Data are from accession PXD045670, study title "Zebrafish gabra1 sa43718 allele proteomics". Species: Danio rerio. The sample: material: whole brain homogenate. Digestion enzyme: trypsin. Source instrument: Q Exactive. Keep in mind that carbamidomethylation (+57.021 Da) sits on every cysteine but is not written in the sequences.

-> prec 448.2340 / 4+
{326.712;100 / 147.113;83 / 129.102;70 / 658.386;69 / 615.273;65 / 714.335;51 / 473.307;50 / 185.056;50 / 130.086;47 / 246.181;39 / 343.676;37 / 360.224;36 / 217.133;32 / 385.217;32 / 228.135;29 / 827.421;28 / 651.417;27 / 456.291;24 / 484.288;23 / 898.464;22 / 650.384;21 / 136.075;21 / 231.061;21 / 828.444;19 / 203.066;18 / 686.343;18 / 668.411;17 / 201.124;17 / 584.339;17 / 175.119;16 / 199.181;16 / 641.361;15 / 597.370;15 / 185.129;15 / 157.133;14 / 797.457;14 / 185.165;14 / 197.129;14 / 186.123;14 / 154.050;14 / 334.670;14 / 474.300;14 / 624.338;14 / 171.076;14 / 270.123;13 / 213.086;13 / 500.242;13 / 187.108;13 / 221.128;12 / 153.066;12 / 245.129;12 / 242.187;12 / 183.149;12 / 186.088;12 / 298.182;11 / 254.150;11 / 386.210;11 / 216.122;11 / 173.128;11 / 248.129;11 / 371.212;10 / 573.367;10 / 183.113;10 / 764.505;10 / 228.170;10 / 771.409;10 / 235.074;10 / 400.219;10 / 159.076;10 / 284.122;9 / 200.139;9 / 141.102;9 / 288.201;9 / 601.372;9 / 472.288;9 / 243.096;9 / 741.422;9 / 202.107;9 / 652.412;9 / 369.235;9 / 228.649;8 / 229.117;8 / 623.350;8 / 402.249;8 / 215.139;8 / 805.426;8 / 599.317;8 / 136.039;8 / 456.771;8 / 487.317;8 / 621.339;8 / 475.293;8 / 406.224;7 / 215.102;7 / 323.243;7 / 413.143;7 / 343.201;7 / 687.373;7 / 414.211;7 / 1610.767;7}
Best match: DDLRDVLASM[Oxidation]GQLNVK, probability 0.99
Modified residues: oxidation on M10 | Formula: C74H128N22O27S | Calculated mass: 1788.9040 Da | Precursor mass error: +1.6 ppm | Bond coverage: 13 of 15 | Taxon: Danio rerio | Precursor neutral mass: 1788.907 Da
Identified fragments: y_1-H2O+ 129.102; y_1-NH3+ 130.086; y_1+ 147.113; a_2+ 203.066; y_2-H2O+ 228.170; b_2+ 231.061; y_2+ 246.181; y_3-NH3+ 343.201; y_3+ 360.224; int(DLR) 385.217; b_7++ 414.211; y_4+ 473.307; int(LRDV) 484.288; b_4+ 500.242; y_5-NH3+ 584.339; y_5+ 601.372; b_5+ 615.273; y_6-NH3+ 641.361; y_6+ 658.386; a_6+ 686.343; b_6+ 714.335; y_7-CH4SO+ 741.422; y_7+ 805.426; b_7+ 827.421; b_8+ 898.464